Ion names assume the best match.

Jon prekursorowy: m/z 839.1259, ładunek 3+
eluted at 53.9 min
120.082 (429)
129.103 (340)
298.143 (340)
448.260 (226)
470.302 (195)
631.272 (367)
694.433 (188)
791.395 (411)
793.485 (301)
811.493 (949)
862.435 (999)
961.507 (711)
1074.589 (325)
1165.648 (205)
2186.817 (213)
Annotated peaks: {"120.082": "F immonium", "129.103": "y1-H2O+", "298.143": "internal PAE", "448.260": "y4+", "470.302": "b4+", "631.272": "internal PAEGFE", "791.395": "y7+", "793.485": "b7-H2O+", "811.493": "b7+", "862.435": "y8+", "961.507": "y9+", "1074.589": "y10+", "1165.648": "b11+"}
Peptide call: EVLKELVPAEGFELVADEVFGPK [highly likely]
Chemical formula: C117H183N25O36
Calculated mass: 2514.3258 Da
Precursor mass error: +12.0 ppm
Share of listed intensity explained: 94%
Backbone bonds with an ion: 8 of 22
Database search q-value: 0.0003
Protein: ABC transporter substrate-binding protein (C3Y92_04310, A0A4P6HI77)
Precursor neutral mass: 2514.356 Da
Residues the ladder does not order: E1-K4, E5-V7, P8-G11, F12-E13, D17-V19, F20-K23

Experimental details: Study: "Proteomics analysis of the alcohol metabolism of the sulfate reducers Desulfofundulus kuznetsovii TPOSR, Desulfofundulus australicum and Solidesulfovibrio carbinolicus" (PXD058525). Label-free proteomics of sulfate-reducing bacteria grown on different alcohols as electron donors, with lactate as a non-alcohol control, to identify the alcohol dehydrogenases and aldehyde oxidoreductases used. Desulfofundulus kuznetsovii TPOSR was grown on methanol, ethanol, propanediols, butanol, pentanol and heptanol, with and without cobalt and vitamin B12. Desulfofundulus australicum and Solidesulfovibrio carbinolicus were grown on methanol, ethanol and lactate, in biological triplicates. Conditions of this sample: material: cells; genotype: wild type; treatment: electron donor: methanol; dose: 20 mM; medium: sulfate basal medium with cobalt and vitamin B12; time: mid-exponential phase. The digest was prepared with trypsin. Acquired on Orbitrap Exploris 480 with HCD.